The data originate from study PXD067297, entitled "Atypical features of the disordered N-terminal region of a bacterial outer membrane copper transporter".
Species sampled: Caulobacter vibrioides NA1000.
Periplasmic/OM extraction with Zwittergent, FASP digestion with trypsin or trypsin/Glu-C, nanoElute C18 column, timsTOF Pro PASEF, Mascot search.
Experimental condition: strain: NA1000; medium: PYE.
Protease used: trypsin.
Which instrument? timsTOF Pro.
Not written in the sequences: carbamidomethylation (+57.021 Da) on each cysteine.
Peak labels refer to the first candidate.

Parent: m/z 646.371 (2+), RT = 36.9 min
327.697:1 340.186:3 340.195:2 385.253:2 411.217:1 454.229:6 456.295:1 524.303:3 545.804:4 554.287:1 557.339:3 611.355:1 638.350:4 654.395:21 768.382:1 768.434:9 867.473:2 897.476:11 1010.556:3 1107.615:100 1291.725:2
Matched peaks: y6++ (327.697); internal PLE (340.186); y3 (385.253); internal PLEN (454.229); y4 (456.295); b5 (524.303); y10-NH3++ (545.804); y5 (557.339); b6 (638.350); y6 (654.395); y7 (768.434); y8 (897.476); y9 (1010.556); y10 (1107.615); precursor (1291.725)
Best match: ALPLENPTALPR
Probability: 99%
Runners-up: none found
PTMs: none | Theoretical neutral mass: 1290.7296 Da | Intensity explained: 95% | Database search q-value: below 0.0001 | Organism: Caulobacter vibrioides | Precursor neutral mass: 1290.727 Da